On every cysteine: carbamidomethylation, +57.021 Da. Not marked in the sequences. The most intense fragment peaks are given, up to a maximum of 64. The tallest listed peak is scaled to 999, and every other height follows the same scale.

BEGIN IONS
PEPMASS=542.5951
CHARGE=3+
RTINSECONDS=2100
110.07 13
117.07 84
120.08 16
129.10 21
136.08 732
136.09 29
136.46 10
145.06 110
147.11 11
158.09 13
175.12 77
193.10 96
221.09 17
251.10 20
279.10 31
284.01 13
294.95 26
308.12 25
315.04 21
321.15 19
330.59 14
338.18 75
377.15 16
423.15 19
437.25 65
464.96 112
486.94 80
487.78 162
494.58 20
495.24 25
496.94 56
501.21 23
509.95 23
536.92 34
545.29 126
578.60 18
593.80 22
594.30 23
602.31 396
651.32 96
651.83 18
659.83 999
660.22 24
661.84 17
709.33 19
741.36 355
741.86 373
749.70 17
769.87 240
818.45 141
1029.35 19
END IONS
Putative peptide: SGYDNDRPGNLVYR (99%)
Modified residues: none | Calculated mass: 1624.7594 Da | Precursor error: +2.5 ppm | Matched intensity: 88% | Source protein: Serine protease 23 (PRSS23, O95084) | Protein positions: 280-293 | Precursor neutral mass: 1624.763 Da | Order not fixed by the main ion series: P8-L11
Fragment ions:
y(1)	175.12
y(2)	338.18
y(3)	437.25
y(7)	818.45
y(8) 2+	487.78
y(9) 2+	545.29
y(10) 2+	602.31
y(11) 2+	659.83
y(12) 2+	741.36
y(12) 3+	494.58
y(13) 2+	769.87
b(2)	145.06
b(3)	308.12
b(4)	423.15
y(1)-NH3	158.09
y(2)-NH3	321.15
y(10)-NH3 2+	593.80
y(11)-NH3 2+	651.32
a(2)	117.07
p-NH3 3+	536.92
int. GY-CO	193.10
int. GY	221.09
int. YD-CO	251.10
int. YD	279.10
int. DNDR	501.21
Imm-Y	136.08
y(10)-NH3 2+ isotope	594.30
y(12) 2+ isotope	741.86

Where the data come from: The sample was taken from Homo sapiens. Fragmentation was done with HCD.